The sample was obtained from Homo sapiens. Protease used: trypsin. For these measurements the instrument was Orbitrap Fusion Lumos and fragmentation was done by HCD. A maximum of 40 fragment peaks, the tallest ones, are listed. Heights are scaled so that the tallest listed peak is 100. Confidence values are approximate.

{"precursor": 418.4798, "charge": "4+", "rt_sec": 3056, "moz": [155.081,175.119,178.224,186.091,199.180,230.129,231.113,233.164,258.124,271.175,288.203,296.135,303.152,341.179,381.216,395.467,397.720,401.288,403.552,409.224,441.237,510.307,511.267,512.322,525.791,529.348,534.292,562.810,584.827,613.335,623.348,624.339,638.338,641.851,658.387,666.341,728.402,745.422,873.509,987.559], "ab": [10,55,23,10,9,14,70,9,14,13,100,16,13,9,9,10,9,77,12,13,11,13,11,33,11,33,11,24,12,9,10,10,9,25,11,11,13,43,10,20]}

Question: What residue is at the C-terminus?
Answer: Arginine, R.

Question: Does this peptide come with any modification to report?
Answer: Yes. Present: a diglycine remnant of ubiquitin on K7.

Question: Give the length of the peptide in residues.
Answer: Length: 13 residues.

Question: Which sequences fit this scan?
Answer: QFLSAHK[+114.0429]SEQLLR
Conf.: 0.99

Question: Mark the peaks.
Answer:
ion	m/z
y1	175.119
b2-H2O	258.124
y2-NH3	271.175
y2	288.203
internal-SAH	296.135
y3	401.288
y4-NH3	512.322
y4	529.348
y8²⁺	562.810
y10²⁺	641.851
y5	658.387
b6-H2O	666.341
y6-NH3	728.402
y6	745.422
y7	987.559

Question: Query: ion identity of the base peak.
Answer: m/z 288.203 is y2: the last 2 residues (LR), charge 1+.

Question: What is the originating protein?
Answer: E3 ubiquitin-protein ligase RNF213 (RNF213, Q63HN8), residues 5080 to 5092.

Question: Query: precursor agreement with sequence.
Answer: With a calculated m/z of 418.4798, the error comes to +0.1 ppm.

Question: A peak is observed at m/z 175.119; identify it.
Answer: The peak at m/z 175.119 is assigned to y1, which represents the last residue (R), charge 1+.